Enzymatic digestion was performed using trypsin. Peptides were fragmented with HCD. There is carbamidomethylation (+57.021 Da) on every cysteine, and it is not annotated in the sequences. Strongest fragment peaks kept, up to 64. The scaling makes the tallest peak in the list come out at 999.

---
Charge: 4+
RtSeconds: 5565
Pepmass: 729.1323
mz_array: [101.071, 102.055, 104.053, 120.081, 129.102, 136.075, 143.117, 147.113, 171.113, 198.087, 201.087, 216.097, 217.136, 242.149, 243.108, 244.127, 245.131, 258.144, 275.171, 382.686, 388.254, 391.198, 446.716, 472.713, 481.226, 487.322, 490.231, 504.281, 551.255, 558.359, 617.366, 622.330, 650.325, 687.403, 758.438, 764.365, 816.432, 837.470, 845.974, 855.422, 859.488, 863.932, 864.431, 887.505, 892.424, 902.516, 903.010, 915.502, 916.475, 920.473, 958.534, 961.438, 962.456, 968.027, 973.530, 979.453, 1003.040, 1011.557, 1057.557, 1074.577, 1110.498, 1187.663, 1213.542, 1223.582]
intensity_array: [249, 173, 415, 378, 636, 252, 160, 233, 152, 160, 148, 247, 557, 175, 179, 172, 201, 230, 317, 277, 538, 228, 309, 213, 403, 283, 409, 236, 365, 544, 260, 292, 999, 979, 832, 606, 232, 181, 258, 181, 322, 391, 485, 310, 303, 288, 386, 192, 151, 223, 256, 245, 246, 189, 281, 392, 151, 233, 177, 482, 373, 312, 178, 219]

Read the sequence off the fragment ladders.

The 4+ precursor ion, m/z 729.1323, has neutral mass 2912.500 Da.

Take water plus a proton (19.018) as the start and read the y series from the C-terminus:
y1 147.113: +128.095 = K
y2 275.171: +128.058 = Q
y3 388.254: +113.083 = L/I
y4 487.322: +99.068 = V
y5 558.359: +71.037 = A
y6 687.403: +129.044 = E
y7 758.438: +71.035 = A
y8 859.488: +101.050 = T
y9 973.530: +114.042 = N
y10 1074.577: +101.047 = T
y11 1187.663: +113.086 = L/I
Spacing between the final y ion and MH+: 1725.84 = an unread stretch

The b series is read from the N-terminus and starts from a proton (1.007):
b ion 551.255: +550.248 = an unread stretch
b ion 650.325: +99.070 = V
b ion 764.365: +114.040 = N
b ion 892.424: +128.059 = Q
b ion 979.453: +87.029 = S
b ion 1110.498: +131.045 = M
b ion 1223.582: +113.084 = L/I

From b 1223.582, y 1187.663 and the neutral mass: 503.27 = an unread stretch

Putting the steps together: (550.248 Da)VNQSML(503.27 Da)LTNTAEAVLQK. This is not a full sequence. Leu and Ile weigh the same, so both are written L.

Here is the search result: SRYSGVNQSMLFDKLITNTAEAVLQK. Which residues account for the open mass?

The gap of 550.248 is SRYSG, calculated 550.250.
The gap of 503.27 is FDKL, calculated 503.274.
Whole peptide: calculated 2912.507 Da, measured 2912.500.

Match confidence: firm
Peak labels:
  101.071 Q immonium
  102.055 E immonium
  104.053 M immonium
  120.081 F immonium
  129.102 y(1)-H2O
  136.075 Y immonium
  143.117 int AV-CO
  147.113 y(1)
  171.113 int AV
  198.087 int QS-H2O
  201.087 int AE
  216.097 int QS
  217.136 int ML-CO
  242.149 int LQ
  243.108 int NQ
  244.127 int DK
  245.131 int ML
  258.144 y(2)-NH3
  275.171 y(2)
  382.686 b(7)(2+)
  388.254 y(3)
  391.198 int FDK
  446.716 b(8)(2+)
  481.226 b(9)-H2O(2+)
  487.322 y(4)
  490.231 b(9)(2+)
  504.281 int LFDK
  551.255 b(5)
  558.359 y(5)
  622.330 a(6)
  650.325 b(6)
  687.403 y(6)
  758.438 y(7)
  764.365 b(7)
  845.974 y(15)(2+)
  855.422 b(15)-NH3(2+)
  859.488 y(8)
  863.932 b(15)(2+)
  864.431 a(8)
  892.424 b(8)
  902.516 y(16)(2+)
  903.010 y(16)(2+) M+1
  920.473 b(16)(2+)
  961.438 b(9)-H2O
  968.027 y(17)(2+)
  973.530 y(9)
  979.453 b(9)
  1003.040 y(18)-NH3(2+)
  1011.557 y(18)(2+)
  1057.557 y(10)-NH3
  1074.577 y(10)
  1110.498 b(10)
  1187.663 y(11)
  1223.582 b(11)